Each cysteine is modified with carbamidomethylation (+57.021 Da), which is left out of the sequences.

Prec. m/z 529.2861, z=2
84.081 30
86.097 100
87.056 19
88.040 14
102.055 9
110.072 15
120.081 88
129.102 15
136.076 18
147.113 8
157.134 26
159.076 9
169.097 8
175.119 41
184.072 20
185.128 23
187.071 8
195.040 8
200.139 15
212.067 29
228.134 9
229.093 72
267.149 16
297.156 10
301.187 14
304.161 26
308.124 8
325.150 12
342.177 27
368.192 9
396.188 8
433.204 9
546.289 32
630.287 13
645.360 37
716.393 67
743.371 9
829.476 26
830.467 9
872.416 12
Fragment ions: 86.10 = Imm-L/I, 87.06 = a(1), 102.06 = Imm-E, 157.13 = internal LA-CO, 175.12 = y(1), 185.13 = internal LA, 200.14 = internal NL-CO, 212.07 = b(2)-NH3, 228.13 = internal NL, 229.09 = b(2), 304.16 = y(2), 325.15 = b(3)-NH3, 342.18 = b(3), 396.19 = b(4)-NH3, 433.20 = y(3), 546.29 = y(4), 645.36 = y(5), 716.39 = y(6), 829.48 = y(7)
Top candidate: NNLAVLEER
Confidence: very high, 99%
Modifications: none | Formula: C44H76N14O16 | Calculated mass: 1056.5564 Da | Precursor error: +1.2 ppm | Cleavages seen: 7 of 8 | Protein match: Protein translocase subunit SecD (secD, Q1D3B6) | Residues: 39-47

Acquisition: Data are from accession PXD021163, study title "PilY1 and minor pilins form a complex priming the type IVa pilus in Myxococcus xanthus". The biological source of the sample is Myxococcus xanthus DK 1622. Experimental condition: strain: DK1622 derivative. enzyme=trypsin. Tandem mass spectra were obtained on Q Exactive.